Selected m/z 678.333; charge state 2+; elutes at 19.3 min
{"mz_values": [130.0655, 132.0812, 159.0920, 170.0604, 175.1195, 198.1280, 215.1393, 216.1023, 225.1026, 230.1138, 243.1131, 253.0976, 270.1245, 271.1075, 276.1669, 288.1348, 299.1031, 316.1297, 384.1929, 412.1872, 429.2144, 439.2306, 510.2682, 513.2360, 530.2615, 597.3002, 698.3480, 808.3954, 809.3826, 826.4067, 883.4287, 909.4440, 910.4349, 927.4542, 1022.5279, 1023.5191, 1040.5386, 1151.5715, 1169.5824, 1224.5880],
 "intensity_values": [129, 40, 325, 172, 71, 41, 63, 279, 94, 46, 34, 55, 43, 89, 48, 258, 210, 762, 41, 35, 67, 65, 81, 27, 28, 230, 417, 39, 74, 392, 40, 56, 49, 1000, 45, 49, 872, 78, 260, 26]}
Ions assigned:
y1 +R 175.1195
y2 +T 276.1669
y3 +Y 439.2306
y4 +A 510.2682
y5 +S 597.3002
y6 +T 698.3480
y7 +Q 826.4067
y8 +T 927.4542
y9 +I 1040.5386
y10 +E 1169.5824
b2 +WE 316.1297
b3 +I 429.2144
b4 +T 530.2615
y7-H2O 808.3954
y7-NH3 809.3826
y8-H2O 909.4440
y8-NH3 910.4349
y9-H2O 1022.5279
y9-NH3 1023.5191
y10-H2O 1151.5715
a2 288.1348
internal IT 215.1393
internal TQ 230.1138
immonium W 159.0920
Best candidate: WEITQTSAYTR
Probability: 99%
Modifications: none | Molecular formula: C60H90N16O20 | Monoisotopic mass: 1354.6517 Da | Explained intensity: 80% | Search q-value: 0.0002 | Source protein: Outer membrane protein OmpV (ompV, P06111) | Position in protein: 220-230 | Taxon: Vibrio cholerae | Neutral mass: 1354.651 Da | Stretches of unproven order: none

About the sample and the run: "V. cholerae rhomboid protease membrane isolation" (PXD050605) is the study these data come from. The material is from Vibrio cholerae O1 biovar El Tor str. N16961. Recorded for this sample: strain: N16961; material: membrane fraction; fraction: gel band 10. Enzymatic digestion was performed using trypsin. MS instrument: Orbitrap Fusion Lumos.